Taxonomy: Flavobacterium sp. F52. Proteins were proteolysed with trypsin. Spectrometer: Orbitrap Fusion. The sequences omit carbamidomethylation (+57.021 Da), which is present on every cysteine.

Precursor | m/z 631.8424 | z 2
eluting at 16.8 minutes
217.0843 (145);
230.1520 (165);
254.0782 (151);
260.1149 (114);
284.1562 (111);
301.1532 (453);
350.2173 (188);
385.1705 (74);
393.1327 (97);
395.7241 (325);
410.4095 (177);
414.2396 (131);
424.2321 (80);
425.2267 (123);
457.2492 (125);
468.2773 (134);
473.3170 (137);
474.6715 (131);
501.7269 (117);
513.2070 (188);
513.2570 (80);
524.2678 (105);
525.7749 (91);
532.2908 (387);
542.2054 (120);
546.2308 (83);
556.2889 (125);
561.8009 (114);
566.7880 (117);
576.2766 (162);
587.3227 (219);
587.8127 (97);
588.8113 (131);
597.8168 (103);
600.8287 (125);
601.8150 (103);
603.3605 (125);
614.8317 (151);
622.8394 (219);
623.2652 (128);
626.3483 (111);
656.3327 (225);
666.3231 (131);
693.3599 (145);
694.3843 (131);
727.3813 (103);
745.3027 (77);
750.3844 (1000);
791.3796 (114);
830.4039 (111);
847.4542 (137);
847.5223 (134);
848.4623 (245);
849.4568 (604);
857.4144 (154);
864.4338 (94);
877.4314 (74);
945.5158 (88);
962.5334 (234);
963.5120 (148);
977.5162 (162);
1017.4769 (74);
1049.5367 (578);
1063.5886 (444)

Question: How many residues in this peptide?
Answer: 11 residues long.

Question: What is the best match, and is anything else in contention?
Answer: AQTLVGNKFER, 99%

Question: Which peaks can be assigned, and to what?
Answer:
ion	m/z
b3	301.1532
b4	414.2396
y7++	425.2267
y9++	532.2908
y10-H2O++	587.3227
y10-NH3++	587.8127
precursor-H2O++	622.8394
y5	693.3599
y6	750.3844
y7	849.4568
y8-NH3	945.5158
y8	962.5334
y9	1063.5886

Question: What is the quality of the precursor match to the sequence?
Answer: Error in ppm: -6.0 (calculated m/z 631.8462).

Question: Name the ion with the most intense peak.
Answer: Ion y6 is the peak at m/z 750.3844: the last 6 residues (GNKFER), charge 1+.

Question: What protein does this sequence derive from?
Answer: beta-N-acetylhexosaminidase (SAMN02927916_4198, A0ABY0M2J0, Flavobacterium anhuiense), residues 210 to 220.